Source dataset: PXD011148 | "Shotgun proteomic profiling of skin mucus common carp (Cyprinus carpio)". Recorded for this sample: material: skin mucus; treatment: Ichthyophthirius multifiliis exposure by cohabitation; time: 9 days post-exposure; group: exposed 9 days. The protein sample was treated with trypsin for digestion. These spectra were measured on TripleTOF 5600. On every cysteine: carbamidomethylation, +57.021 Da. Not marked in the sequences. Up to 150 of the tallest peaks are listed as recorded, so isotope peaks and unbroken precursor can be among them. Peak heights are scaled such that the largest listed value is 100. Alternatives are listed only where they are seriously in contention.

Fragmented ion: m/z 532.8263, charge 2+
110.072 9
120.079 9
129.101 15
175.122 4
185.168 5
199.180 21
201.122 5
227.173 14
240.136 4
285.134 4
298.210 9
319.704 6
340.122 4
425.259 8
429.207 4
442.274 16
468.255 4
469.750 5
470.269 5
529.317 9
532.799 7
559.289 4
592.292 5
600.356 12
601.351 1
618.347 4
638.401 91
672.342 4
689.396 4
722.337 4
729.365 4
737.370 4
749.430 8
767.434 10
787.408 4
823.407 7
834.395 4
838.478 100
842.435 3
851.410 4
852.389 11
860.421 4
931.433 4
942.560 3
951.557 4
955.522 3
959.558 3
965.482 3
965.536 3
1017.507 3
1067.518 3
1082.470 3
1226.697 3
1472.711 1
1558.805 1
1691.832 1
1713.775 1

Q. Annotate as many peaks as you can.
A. y1 (175.122), a2 (199.180), b2 (227.173), b3 (298.210), y6^2+ (319.704), y4-17 (425.259), y4 (442.274), y6 (638.401), y7-18 (749.430), y7 (767.434), y8 (838.478), y9 (951.557)

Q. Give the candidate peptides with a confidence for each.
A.
  LLAEPVPGIR: 99%

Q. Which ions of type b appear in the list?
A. b2 and b3.

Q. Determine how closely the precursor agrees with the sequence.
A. The mass error is -0.9 ppm, as the calculated m/z is 532.8268.